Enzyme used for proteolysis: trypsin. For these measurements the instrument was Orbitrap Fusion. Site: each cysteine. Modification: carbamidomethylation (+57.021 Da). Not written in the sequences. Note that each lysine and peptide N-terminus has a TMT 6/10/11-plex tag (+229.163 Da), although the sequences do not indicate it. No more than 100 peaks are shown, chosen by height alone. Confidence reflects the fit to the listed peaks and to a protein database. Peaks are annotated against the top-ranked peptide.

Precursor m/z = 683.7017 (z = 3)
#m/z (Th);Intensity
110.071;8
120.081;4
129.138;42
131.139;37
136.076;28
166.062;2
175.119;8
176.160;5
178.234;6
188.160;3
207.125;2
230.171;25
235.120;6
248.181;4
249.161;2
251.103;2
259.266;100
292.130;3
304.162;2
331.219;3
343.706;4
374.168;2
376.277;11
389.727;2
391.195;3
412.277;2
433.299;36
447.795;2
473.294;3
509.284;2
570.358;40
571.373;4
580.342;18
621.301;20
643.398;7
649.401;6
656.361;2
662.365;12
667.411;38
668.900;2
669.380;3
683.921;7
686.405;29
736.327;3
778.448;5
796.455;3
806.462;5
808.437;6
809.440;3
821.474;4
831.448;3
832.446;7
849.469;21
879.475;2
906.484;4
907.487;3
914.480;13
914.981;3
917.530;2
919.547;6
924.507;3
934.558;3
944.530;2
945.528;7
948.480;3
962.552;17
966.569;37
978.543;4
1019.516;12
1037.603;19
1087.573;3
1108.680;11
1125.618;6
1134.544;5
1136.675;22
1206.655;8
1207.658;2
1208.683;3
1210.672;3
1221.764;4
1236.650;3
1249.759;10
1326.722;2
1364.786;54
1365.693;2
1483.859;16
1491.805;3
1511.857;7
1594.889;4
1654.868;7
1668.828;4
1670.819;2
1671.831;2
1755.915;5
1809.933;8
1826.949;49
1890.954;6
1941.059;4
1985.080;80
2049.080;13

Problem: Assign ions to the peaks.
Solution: 175.119 -> y1 +R, 304.162 -> y2 +E, 391.195 -> y3 +S, 331.219 -> b1 +T, 966.569 -> b4 +YKD, 1037.603 -> b5 +A, 1136.675 -> b6 +V, 1249.759 -> b7 +I, 1364.786 -> b8 +D, 1511.857 -> b9 +F, 374.168 -> y3-NH3, 621.301 -> y5-CH4SO, 736.327 -> y6-CH4SO, 948.480 -> y8-CH4SO, 1019.516 -> y9-CH4SO, 1134.544 -> y10-CH4SO, 1491.805 -> y11-CH4SO, 1654.868 -> y12-CH4SO, 1594.889 -> b10-CH4SO, 1108.680 -> a6, 1221.764 -> a7, 1483.859 -> a9, 662.365 -> p-CH4SO³⁺, 2049.080 -> p, 120.081 -> imm. F, 136.076 -> imm. Y, 230.171 -> whole tag, 129.138 -> tag reporter, 131.139 -> tag reporter

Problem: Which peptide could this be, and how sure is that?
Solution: TYKDAVIDFM(+15.99)SER (fairly confident)